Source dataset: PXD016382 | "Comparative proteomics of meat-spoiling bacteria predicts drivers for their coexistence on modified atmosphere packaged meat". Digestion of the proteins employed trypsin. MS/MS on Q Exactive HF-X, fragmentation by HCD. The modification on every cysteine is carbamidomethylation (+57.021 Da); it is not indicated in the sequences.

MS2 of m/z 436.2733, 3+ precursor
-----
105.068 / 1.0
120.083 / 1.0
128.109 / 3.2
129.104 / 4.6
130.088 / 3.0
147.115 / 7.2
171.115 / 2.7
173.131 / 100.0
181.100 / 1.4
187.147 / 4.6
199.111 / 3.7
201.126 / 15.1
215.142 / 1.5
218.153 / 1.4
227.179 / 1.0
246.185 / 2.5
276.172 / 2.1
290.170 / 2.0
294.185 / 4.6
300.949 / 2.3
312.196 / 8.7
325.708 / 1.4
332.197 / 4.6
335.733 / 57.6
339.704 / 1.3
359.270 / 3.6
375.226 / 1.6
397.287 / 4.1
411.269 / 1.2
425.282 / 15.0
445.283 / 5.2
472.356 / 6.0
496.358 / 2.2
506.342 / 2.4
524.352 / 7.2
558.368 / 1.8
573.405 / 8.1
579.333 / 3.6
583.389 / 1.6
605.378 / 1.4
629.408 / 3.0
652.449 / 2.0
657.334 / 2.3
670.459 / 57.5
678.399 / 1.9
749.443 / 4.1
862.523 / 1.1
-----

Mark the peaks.
y1 = 147.115; y2 = 218.153; y4 = 332.197; y5 = 445.283; y6 = 558.368; y7 = 629.408; y12(2+) = 605.378; b5 = 579.333; b5(2+) = 290.170; b6 = 678.399; b6(2+) = 339.704; b7 = 749.443; b7(2+) = 375.226; b8 = 862.523; y1-H2O = 129.104; y1-NH3 = 130.088; y2-NH3 = 201.126

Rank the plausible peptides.
PDRPLVAILGGAK
Est. probability: 99%
Close rivals: none

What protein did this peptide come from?
Phosphoglycerate kinase (pgk, A0A5F0N648, Carnobacterium divergens), residues 190 to 202.

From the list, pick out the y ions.
y1, y2, y4, y5, y6, y7 and y12.

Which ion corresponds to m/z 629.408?
Assignment for m/z 629.408: y7, i.e. the last 7 residues (AILGGAK), charge 1+.

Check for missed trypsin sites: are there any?
Count: 0.